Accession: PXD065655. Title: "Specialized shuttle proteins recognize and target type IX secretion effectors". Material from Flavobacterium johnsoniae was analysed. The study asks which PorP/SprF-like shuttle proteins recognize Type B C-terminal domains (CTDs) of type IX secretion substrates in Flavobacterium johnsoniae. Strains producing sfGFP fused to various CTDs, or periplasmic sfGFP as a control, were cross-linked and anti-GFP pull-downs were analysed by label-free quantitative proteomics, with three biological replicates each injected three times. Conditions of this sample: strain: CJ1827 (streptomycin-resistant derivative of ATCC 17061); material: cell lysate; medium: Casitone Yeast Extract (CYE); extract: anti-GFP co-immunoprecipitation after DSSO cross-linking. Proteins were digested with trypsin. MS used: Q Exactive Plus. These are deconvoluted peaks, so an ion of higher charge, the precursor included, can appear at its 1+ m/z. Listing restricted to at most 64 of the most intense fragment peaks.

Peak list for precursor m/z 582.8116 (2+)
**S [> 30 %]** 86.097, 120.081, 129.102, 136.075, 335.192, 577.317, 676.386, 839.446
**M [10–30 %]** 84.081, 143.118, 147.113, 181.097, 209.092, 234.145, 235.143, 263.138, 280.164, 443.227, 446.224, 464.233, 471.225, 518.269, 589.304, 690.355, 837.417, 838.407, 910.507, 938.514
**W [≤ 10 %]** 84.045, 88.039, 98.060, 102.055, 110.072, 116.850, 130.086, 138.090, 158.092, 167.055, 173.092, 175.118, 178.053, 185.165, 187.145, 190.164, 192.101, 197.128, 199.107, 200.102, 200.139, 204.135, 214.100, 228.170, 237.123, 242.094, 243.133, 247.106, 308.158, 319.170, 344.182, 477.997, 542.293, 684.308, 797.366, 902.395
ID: EPVYVLETSK
Conf.: almost certain, 99%
Elemental formula: C53H85N11O18; Calculated mass: 1163.6074 Da; Error: +1.1 ppm; Share of listed intensity explained: 67%; Bonds covered: 8 of 9; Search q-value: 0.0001; Measured neutral mass: 1163.609 Da; Order not fixed by the main ion series: E1-P2
Peak labels:
ion	m/z
Imm-E-H2O	84.045
Imm-K-NH3	84.081
Imm-L/I	86.097
a1	102.055
y1-H2O	129.102
y1-NH3	130.086
Imm-Y	136.075
y1	147.113
int. PV	197.128
a2	199.107
b2-H2O	209.092
y2	234.145
int. VY-CO	235.143
int. LE	243.133
int. VY	263.138
b3-H2O	308.158
y3	335.192
int. LET	344.182
y4-H2O	446.224
y4	464.233
b4-H2O	471.225
y5	577.317
y6	676.386
y7	839.446
y8	938.514